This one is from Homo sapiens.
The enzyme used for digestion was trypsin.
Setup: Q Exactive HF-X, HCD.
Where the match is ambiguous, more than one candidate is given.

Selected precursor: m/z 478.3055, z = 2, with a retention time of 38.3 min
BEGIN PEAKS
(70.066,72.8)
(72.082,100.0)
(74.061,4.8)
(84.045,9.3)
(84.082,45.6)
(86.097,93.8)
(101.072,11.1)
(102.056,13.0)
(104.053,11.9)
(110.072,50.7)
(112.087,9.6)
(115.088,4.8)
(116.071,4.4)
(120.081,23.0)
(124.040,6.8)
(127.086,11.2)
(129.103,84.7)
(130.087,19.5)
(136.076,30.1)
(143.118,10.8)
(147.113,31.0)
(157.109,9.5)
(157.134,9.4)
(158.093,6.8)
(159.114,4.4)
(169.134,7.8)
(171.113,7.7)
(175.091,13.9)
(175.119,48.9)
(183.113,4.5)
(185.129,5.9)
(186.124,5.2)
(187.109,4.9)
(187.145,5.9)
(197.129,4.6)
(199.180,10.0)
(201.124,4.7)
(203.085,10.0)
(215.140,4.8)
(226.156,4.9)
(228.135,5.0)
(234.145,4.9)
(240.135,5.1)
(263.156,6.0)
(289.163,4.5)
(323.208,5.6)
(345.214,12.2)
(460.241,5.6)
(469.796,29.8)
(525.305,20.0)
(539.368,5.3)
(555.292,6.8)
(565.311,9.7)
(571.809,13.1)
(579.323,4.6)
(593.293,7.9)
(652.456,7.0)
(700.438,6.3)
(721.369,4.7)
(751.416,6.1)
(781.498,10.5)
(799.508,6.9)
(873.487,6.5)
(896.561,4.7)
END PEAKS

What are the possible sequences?
RVLGLLER (prob. 0.99)

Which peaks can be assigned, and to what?
72.082 immonium V, 84.045 immonium E-H2O, 86.097 immonium L/I, 102.056 immonium E, 112.087 immonium R-NH3, 157.109 y1-H2O, 158.093 y1-NH3, 175.119 y1, 469.796 parent-NH3^2, 539.368 b5, 652.456 b6, 700.438 y6, 781.498 b7, 799.508 y7

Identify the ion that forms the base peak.
m/z 72.082 represents immonium V, namely the immonium ion of valine.